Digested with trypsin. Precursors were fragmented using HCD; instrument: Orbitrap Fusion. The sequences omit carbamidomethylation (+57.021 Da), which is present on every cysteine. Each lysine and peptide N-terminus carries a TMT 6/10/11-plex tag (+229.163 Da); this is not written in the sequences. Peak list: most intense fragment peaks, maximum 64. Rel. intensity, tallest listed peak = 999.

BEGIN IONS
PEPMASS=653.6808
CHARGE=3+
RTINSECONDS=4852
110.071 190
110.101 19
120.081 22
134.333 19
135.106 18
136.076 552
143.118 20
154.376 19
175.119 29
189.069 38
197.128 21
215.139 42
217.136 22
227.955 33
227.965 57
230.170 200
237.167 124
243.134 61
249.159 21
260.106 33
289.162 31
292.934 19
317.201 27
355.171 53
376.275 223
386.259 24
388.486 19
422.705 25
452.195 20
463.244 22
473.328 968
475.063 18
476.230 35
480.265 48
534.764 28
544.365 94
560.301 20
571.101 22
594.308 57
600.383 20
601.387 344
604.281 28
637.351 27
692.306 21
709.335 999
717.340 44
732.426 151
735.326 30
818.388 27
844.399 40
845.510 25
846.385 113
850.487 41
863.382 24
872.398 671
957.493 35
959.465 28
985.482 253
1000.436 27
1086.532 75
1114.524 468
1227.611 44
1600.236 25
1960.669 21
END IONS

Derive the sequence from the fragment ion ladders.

Neutral mass 1958.021 Da (precursor m/z 653.6808, 3+).

y series from the C-terminal end, starting value H2O + H+ (19.018):
y1 376.275: +357.257 = K(+229.16)
y2 473.328: +97.053 = P
y3 544.365: +71.037 = A
y4 601.387: +57.022 = G
y5 732.426: +131.039 = M
y6 845.510: +113.084 = L/I
The last y ion falls 1113.52 short of MH+, which corresponds to a gap, left open

b series (read from the N-terminus; start 1.007, a proton):
b1 317.201: +316.194 = S with the terminal +229.16
b2 480.265: +163.064 = Y
b3 594.308: +114.043 = N
b4 709.335: +115.027 = D
b5 872.398: +163.063 = Y
b6 985.482: +113.084 = L/I
b7 1114.524: +129.042 = E
b8 1227.611: +113.087 = L/I

Matched to SYNDYLELMGAPK, 1958.022 Da calc. These steps cannot tell L from I.

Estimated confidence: 99%
Ions assigned: 709.335 [b4], 473.328 [y2], 872.398 [b5], 136.076 [imm. Y], 1114.524 [b7], 601.387 [y4], 985.482 [b6], 376.275 [y1], 230.170 [whole tag], 732.426 [y5], 237.167 [y2(2+)], 544.365 [y3], 1086.532 [a7], 243.134 [int(LE)], 594.308 [b3], 480.265 [b2], 1227.611 [b8], 215.139 [int(LE-CO)], 844.399 [a5], 189.069 [int(MG)], 957.493 [a6], 260.106 [int(MGA)], 317.201 [b1], 845.510 [y6], 692.306 [b4-NH3]